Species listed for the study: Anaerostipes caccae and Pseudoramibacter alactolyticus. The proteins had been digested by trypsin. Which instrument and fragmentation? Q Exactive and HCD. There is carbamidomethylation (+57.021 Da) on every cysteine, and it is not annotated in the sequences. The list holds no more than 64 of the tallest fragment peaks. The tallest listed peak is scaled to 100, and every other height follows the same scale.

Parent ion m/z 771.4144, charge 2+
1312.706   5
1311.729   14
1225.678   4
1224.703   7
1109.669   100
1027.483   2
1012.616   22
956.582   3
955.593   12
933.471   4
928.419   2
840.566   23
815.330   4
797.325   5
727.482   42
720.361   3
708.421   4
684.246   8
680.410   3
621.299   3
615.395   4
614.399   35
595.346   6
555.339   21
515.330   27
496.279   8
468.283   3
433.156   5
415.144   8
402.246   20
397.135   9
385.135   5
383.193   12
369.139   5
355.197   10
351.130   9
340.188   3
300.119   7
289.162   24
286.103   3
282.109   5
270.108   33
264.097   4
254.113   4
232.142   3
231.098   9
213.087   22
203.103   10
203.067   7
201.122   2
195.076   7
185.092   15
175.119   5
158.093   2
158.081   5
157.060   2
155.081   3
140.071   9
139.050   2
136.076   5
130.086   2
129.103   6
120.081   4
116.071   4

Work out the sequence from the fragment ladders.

The 2+ precursor ion, m/z 771.4144, has neutral mass 1540.814 Da.

The y ions, taken from the C-terminus, build up from water plus a proton (19.018):
y1 175.119: +156.101 = R
y2 232.142: +57.023 = G
y3 289.162: +57.020 = G
y4 402.246: +113.084 = L/I
y5 515.330: +113.084 = L/I
y6 614.399: +99.069 = V
y7 727.482: +113.083 = L/I
y8 840.566: +113.084 = L/I
y9 955.593: +115.027 = D
y10 1012.616: +57.023 = G
y11 1109.669: +97.053 = P
y12 1224.703: +115.034 = D
y13 1311.729: +87.026 = S
Step from the last y ion to MH+: 230.09 = a gap, perhaps E + T, or M + V

b ladder, starting at 1.007 for a proton, read from the N-terminus:
b2 231.098: +230.091 = a gap, perhaps E + T, or M + V
b4 433.156: +202.058 = a gap, perhaps A + M, or D + S
b ion 928.419: +495.263 = residues not identified by this step

These steps get as far as (230.091 Da)SDPGDLLVLLGGR, leaving the gaps open. Leu and Ile weigh the same, so both are written L.

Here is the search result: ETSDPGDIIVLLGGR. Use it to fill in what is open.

230.091: ET, 230.090 by calculation
Peptide mass: 1540.810 Da (calculated).

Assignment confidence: almost certain
Assigned peaks:
m/z 155.081: internal PG
m/z 158.093: y(1)-17
m/z 175.119: y(1)
m/z 203.067: internal SD
m/z 203.103: a(2)
m/z 213.087: b(2)-18
m/z 231.098: b(2)
m/z 232.142: y(2)
m/z 270.108: internal DPG
m/z 289.162: y(3)
m/z 300.119: b(3)-18
m/z 383.193: internal PGDI
m/z 385.135: internal DPGD
m/z 402.246: y(4)
m/z 415.144: b(4)-18
m/z 433.156: b(4)
m/z 496.279: internal PGDII
m/z 515.330: y(5)
m/z 555.339: y(11)^2
m/z 595.346: internal PGDIIV
m/z 614.399: y(6)
m/z 684.246: b(7)-18
m/z 727.482: y(7)
m/z 797.325: b(8)-18
m/z 840.566: y(8)
m/z 928.419: b(9)
m/z 955.593: y(9)
m/z 1012.616: y(10)
m/z 1109.669: y(11)
m/z 1224.703: y(12)
m/z 1311.729: y(13)